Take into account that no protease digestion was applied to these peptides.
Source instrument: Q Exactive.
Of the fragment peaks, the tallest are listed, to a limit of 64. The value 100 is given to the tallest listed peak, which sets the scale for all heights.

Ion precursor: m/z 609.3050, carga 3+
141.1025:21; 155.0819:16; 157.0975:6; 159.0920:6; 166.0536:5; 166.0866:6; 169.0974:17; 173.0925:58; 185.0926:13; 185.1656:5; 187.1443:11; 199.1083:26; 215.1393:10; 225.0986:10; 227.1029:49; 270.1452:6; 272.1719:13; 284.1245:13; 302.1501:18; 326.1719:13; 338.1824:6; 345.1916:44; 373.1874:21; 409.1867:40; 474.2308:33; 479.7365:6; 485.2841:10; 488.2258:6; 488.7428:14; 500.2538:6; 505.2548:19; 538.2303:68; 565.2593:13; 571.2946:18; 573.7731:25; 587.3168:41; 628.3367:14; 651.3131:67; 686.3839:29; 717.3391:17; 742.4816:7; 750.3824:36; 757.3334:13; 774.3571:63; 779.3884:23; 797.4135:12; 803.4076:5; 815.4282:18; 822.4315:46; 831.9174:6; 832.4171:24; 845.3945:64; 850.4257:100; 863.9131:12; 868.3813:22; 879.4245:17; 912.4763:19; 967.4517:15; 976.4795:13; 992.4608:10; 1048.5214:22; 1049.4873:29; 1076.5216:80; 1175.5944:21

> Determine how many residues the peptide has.
16 amino acid residues.

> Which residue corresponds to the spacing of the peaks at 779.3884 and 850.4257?
Delta = 71.0373; match: alanine (A) (residue mass 71.0371).

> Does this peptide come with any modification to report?
Yes, it carries oxidation on M16.

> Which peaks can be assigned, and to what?
ion	m/z
b2	157.0975
y1	166.0536
internal PEV	326.1719
y3-CH4SO	345.1916
y3	409.1867
y4-CH4SO	474.2308
y8-H2O^2+	479.7365
b5	485.2841
y8^2+	488.7428
y4	538.2303
y5-CH4SO	587.3168
y5	651.3131
y6-CH4SO	686.3839
y6	750.3824
b7	779.3884
y7-CH4SO	815.4282
a8	822.4315
y15-CH4SO^2+	831.9174
b8-H2O	832.4171
b8	850.4257
y15^2+	863.9131
y7	879.4245
y8-CH4SO	912.4763
y8	976.4795
a10	1048.5214
b10	1076.5216
b11	1175.5944

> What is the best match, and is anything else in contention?
1. VGTARYMAPEVLESRM[+15.9949] (99%)

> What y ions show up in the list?
y1, y3, y4, y5, y6, y7, y8 and y15.

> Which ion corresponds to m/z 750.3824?
The peak at m/z 750.3824 is assigned to y6, which represents the last 6 residues (VLESRM), charge 1+.

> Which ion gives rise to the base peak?
m/z 850.4257, ion b8, the first 8 residues (VGTARYMA), charge 1+.

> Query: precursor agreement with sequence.
That is an error of +3.8 ppm, since the calculated m/z is 609.3027.